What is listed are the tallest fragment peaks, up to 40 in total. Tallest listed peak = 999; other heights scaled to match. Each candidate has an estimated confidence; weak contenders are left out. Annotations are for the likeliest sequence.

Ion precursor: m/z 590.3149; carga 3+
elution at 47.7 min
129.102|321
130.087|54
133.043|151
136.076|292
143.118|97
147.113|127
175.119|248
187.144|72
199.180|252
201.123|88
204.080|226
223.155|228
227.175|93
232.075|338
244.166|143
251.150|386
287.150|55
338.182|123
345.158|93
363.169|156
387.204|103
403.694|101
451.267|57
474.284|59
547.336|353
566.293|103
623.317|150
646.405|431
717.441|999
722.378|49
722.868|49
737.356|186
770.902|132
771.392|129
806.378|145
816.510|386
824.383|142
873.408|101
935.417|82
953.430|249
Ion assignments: y(1)-H2O at 129.102, y(1)-NH3 at 130.087, y(1) at 147.113, internal LS at 201.123, a(2) at 223.155, y(2) at 244.166, b(2) at 251.150, b(3) at 338.182, b(8)-H2O^2 at 403.694, b(4) at 451.267, internal AVFR at 474.284, y(4) at 547.336, b(5) at 566.293, b(6) at 623.317, y(5) at 646.405, y(6) at 717.441, b(7) at 737.356, b(8)-H2O at 806.378, y(7) at 816.510, b(8) at 824.383, b(9)-H2O at 935.417, b(9) at 953.430
Suggested sequence: HLSLN[+0.9840]GNSEVAVFRPK
Certainty: near certain
Mods: deamidation on N5 | Intensity explained: 65% | Neutral mass: 1767.923 Da | Residues whose order the peaks leave open: H1-L2, F13-R14

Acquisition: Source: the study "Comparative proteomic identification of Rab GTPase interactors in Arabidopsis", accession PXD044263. The sample was obtained from Arabidopsis thaliana. The digesting enzyme was trypsin. Acquisition was done on Q Exactive.